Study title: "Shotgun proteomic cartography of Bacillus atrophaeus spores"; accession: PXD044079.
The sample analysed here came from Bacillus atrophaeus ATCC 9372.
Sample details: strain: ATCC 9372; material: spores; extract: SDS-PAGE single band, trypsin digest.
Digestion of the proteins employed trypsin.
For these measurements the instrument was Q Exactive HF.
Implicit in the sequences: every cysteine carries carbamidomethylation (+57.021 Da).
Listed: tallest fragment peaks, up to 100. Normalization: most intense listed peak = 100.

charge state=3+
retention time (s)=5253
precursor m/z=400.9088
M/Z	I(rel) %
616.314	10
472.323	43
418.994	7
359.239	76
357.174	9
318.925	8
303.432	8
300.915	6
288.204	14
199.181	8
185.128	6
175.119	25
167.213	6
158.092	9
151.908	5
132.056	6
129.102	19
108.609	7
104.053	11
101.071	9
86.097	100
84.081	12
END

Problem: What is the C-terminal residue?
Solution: Arginine (R)

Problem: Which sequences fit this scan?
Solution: MKIDQLIAIR
P(correct): 98%

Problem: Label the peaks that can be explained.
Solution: [(84.08, "imm K-17"), (86.10, "imm L/I"), (101.07, "imm Q"), (104.05, "imm M"), (158.09, "y1-17"), (175.12, "y1"), (185.13, "internal IA"), (288.20, "y2"), (357.17, "internal IDQ"), (359.24, "y3"), (472.32, "y4"), (616.31, "b5")]

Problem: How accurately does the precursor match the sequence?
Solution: Theory gives m/z 400.9093; the error is then -1.2 ppm.